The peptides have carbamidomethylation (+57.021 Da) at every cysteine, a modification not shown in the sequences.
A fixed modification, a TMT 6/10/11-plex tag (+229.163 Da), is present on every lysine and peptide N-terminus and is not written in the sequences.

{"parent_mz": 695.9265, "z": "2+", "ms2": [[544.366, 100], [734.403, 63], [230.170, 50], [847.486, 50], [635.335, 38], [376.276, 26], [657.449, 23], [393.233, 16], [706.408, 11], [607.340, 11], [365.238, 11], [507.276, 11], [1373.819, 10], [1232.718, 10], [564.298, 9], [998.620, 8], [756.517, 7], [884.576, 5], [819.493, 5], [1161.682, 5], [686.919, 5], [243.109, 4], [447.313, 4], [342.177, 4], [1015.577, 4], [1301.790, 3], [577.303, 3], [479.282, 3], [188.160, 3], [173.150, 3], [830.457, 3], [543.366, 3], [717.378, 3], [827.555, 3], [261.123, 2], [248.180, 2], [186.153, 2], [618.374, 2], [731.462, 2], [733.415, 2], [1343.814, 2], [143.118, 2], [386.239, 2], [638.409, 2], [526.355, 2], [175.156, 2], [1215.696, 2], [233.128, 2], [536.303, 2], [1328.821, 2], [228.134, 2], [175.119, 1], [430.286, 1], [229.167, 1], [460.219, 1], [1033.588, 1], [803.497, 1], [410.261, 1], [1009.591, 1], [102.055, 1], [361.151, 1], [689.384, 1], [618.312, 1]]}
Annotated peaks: 228.13 is internal GAV | 230.17 is intact tag | 243.11 is internal NGA | 342.18 is internal NGAV | 365.24 is a1 | 376.28 is y1 | 393.23 is b1 | 430.29 is y2-NH3 | 447.31 is y2 | 479.28 is a2 | 507.28 is b2 | 526.36 is y3-H2O | 536.30 is a3 | 544.37 is y3 | 564.30 is b3 | 607.34 is a4 | 618.31 is b4-NH3 | 635.34 is b4 | 657.45 is y4 | 686.92 is prec-H2O++ | 706.41 is a5 | 717.38 is b5-NH3 | 734.40 is b5 | 756.52 is y5 | 819.49 is a6 | 827.56 is y6 | 830.46 is b6-NH3 | 847.49 is b6 | 884.58 is y7 | 998.62 is y8 | 1015.58 is b8
Peptide call: YNGAVIPAK
Match confidence: 99%
Modifications: only the fixed ones; Precursor mass error: -0.1 ppm; Backbone bonds with an ion: 8 of 8; Residues whose order the peaks leave open: none

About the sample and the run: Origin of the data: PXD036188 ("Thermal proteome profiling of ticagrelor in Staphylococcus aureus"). Sampled organism(s): Staphylococcus aureus. Two-dimensional thermal proteome profiling (temperature and ticagrelor concentration) was used to find proteins whose stability or abundance changes when Staphylococcus aureus lysate or live cells are exposed to the antiplatelet drug ticagrelor. This was part of a study of drug combinations in Gram-positive bacteria, where ticagrelor synergised with cationic antibiotics. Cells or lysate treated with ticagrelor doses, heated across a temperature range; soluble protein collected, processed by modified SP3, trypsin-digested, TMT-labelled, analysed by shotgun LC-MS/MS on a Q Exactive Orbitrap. Experimental condition: tmt mix: ticagrelor doses and temperatures (2D thermal proteome profiling). Peptides were generated by digestion with trypsin. For these measurements the instrument was Q Exactive.